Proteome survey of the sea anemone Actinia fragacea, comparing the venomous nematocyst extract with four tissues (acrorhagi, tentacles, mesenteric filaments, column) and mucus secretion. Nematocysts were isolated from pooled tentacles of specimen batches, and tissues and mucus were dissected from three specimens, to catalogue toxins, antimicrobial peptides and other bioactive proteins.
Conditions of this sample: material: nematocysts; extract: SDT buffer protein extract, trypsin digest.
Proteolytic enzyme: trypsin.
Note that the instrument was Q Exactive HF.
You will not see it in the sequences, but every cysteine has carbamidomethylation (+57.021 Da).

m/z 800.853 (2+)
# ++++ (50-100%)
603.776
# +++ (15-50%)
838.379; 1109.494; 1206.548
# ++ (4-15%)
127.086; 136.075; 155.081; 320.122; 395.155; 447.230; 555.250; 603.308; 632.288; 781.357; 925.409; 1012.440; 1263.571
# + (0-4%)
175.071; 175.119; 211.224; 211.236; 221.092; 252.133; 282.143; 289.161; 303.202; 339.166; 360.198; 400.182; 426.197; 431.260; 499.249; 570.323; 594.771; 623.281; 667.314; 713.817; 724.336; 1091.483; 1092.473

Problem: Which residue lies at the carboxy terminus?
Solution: R, that is, arginine.

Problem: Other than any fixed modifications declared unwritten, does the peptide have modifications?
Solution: Modifications to report: none.

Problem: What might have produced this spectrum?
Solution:
1. SSYGPPSSGGGGYSAGGR (99%)

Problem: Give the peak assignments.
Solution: int. GP-28 (127.086) | Imm-Y (136.075) | int. GP (155.081) | b2 (175.071) | y1 (175.119) | int. YG (221.092) | int. GPP (252.133) | int. PPS (282.143) | y3 (289.161) | b3-18 (320.122) | int. GPPS (339.166) | y4 (360.198) | b4 (395.155) | int. PPSSG (426.197) | y5 (447.230) | y13(2+) (555.250) | y14-18(2+) (594.771) | y14(2+) (603.776) | y15-18(2+) (623.281) | y15(2+) (632.288) | y7 (667.314) | y16(2+) (713.817) | y8 (724.336) | y9 (781.357) | y10 (838.379) | y11 (925.409) | y12 (1012.440) | y13-18 (1091.483) | y13-17 (1092.473) | y13 (1109.494) | y14 (1206.548) | y15 (1263.571)

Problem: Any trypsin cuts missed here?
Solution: Zero missed sites.

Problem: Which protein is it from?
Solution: RNA-binding motif protein, X chromosome-like (LOC116299044, A0A6P8I4P2, Actinia tenebrosa), residues 285 to 302.